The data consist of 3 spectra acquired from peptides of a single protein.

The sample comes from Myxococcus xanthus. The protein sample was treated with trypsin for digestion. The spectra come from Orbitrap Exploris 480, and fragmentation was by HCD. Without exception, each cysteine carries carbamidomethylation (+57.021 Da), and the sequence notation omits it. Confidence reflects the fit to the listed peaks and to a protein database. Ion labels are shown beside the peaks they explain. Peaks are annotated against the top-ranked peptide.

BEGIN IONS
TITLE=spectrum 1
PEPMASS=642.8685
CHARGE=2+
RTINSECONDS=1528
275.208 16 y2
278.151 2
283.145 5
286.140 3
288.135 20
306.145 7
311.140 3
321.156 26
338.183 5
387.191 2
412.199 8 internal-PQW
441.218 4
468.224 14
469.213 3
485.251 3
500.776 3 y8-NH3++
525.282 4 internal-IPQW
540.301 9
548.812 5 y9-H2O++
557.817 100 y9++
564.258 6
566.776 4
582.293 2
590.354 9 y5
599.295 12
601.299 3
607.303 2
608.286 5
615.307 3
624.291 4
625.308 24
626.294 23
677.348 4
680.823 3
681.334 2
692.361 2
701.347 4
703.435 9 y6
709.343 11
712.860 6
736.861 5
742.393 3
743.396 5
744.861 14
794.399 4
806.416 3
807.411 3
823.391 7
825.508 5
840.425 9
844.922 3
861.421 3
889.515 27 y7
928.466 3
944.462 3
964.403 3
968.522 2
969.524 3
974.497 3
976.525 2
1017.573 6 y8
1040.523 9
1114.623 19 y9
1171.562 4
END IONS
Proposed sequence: GIPQWISLDKK
Confidence: 99%

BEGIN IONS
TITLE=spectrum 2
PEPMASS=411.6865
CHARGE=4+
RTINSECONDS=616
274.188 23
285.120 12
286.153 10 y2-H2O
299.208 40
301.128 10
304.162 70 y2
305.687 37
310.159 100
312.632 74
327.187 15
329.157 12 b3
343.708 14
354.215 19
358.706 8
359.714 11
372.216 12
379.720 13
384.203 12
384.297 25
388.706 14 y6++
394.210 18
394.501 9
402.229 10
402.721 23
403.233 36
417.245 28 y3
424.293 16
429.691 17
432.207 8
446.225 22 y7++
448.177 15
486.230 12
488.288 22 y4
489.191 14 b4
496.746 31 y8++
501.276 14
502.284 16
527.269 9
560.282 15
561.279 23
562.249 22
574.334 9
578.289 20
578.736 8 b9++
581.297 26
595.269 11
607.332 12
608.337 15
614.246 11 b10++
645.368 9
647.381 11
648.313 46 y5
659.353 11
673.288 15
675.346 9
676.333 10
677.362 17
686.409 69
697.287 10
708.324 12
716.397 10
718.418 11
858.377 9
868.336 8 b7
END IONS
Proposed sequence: GDRCYTDKCAIER
Confidence: 99%

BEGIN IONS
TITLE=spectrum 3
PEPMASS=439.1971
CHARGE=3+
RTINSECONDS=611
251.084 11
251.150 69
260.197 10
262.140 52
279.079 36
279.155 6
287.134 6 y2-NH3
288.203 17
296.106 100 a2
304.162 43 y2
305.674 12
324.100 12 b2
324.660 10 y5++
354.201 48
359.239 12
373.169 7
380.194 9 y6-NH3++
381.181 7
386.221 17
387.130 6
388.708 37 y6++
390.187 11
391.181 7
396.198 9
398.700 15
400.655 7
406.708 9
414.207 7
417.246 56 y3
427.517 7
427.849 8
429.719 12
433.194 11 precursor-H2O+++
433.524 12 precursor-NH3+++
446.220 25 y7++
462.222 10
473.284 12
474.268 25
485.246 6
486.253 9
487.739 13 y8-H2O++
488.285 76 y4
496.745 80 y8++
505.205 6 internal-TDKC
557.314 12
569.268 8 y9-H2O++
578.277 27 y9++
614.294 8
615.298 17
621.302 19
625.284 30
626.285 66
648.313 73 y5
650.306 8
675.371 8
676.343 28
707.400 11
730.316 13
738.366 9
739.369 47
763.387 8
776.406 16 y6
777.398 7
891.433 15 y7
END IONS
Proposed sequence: CYTDKCAIER
Confidence: 99%
Looks chimeric with: HIYAEDK (2+, m/z 438.22): b2 251.150, y2 262.140, y3 391.181, y4 462.222, b5 614.294, y5 625.284, y6 738.366

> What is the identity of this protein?
Small ribosomal subunit protein uS4A (rpsD1, Q1D749).

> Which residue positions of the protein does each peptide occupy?
GDRCYTDKCAIER (23-35), CYTDKCAIER (26-35), GIPQWISLDKK (168-178).

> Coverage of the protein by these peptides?
They account for 24 of the protein's 208 residues (12%).